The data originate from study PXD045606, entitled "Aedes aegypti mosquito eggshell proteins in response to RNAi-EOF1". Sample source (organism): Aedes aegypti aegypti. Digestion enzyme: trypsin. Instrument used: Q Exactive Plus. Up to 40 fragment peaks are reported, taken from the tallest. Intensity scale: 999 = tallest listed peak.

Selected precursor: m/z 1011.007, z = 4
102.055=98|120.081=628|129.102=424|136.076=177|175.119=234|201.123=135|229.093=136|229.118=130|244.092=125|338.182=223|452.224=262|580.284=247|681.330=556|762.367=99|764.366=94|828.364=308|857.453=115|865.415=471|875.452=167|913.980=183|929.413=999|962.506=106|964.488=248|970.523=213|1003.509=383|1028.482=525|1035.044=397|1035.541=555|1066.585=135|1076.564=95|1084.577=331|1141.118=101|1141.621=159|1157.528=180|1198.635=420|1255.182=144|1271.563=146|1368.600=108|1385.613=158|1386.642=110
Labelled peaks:
ion	m/z
immonium E	102.055
immonium F	120.081
immonium Y	136.076
y1	175.119
int(VT)	201.123
int(NN)	229.093
int(EV)	229.118
int(EN)	244.092
y2	338.182
y3	452.224
y4	580.284
y5	681.330
b6	762.367
y6-64	764.366
y6	828.364
y7-64	865.415
b7	875.452
b15^2+	913.980
y7	929.413
y8-64	964.488
b16^2+	970.523
b8	1003.509
y8	1028.482
b17^2+	1035.044
b17^2+ isotope	1035.541
b18^2+	1084.577
b19^2+	1141.118
b19^2+ isotope	1141.621
y9	1157.528
b20^2+	1198.635
b21^2+	1255.182
y10	1271.563
y11	1385.613
Plausible peptides:
- IKDFEELQPLKELENLEVLDLFNNEVTM[Oxidation]TQNYR | 0.98
Mods: oxidation on M28 | Elemental formula: C179H282N44O60S | Monoisotopic mass: 4040.0089 Da | Cleavages seen: 21 of 32 | Order not fixed by the main ion series: I1-E6, P9-N15